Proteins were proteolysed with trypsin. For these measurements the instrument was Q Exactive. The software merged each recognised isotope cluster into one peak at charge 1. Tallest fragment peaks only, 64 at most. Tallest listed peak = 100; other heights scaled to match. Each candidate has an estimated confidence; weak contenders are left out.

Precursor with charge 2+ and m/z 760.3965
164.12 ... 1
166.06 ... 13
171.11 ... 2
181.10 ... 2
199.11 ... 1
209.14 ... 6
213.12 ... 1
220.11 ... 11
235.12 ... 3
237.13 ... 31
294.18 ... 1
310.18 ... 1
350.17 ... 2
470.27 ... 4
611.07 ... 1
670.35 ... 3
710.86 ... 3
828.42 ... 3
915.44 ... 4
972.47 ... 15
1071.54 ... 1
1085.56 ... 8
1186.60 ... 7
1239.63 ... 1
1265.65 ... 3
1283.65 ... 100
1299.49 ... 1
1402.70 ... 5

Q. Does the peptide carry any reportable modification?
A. No, none to report.

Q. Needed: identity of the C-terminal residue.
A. That is proline (P).

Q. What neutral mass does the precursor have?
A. 1518.778 Da, the result of (m/z minus 1.00728) times 2.

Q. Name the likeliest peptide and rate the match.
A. VHPTLGSGTAETRPP
Confidence: 0.99

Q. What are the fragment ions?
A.
213.12  y2
470.27  y4
670.35  y6
828.42  y8
915.44  y9
972.47  y10
1085.56  y11
1186.60  y12
1283.65  y13
710.86  y14(2+)
237.13  b2
1265.65  y13-18
1402.70  y14-18
209.14  a2
171.11  int LG
181.10  int PT-18
199.11  int PT
235.12  int HP

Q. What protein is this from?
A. Serine/threonine-protein kinase/endoribonuclease IRE2 (ERN2, Q76MJ5), residues 376 to 390.

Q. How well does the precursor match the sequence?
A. Error -0.4 ppm vs. calculated m/z 760.3968.

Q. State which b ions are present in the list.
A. b2.